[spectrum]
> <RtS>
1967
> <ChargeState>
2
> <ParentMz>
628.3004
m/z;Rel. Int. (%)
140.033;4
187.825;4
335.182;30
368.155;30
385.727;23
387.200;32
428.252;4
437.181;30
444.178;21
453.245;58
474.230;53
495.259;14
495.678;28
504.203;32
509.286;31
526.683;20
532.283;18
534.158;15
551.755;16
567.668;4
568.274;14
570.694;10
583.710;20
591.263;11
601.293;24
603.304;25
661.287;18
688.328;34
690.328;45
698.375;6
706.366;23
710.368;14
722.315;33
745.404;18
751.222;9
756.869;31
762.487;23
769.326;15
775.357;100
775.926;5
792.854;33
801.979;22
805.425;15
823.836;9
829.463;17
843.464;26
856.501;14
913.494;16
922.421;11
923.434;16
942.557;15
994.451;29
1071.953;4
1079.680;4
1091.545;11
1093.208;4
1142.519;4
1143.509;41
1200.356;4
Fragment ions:
- y4+, 474.230
- b5+, 568.274
- y6+, 688.328
- y7+, 775.357
- y8+, 922.421
- b9+, 994.451
- y10+, 1142.519
What it could be:
  LGYFSVDPDSR [very strong]
Monoisotopic mass: 1254.5881 Da
Precursor error: -1.4 ppm
Bond coverage: 6 of 10
Neutral mass: 1254.586 Da
Order not shown by the fragments: G2-Y3, V6-D7, P8-D9, S10-R11

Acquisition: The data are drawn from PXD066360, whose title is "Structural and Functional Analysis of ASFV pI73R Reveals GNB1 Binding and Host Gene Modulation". Source species: Sus scrofa domesticus. Conditions of this sample: strain: WSL (wild boar lung cell line); material: cells; genotype: overexpression of ASFV pI73R-GFP. Protein cleavage by trypsin. Acquisition was done on timsTOF Pro.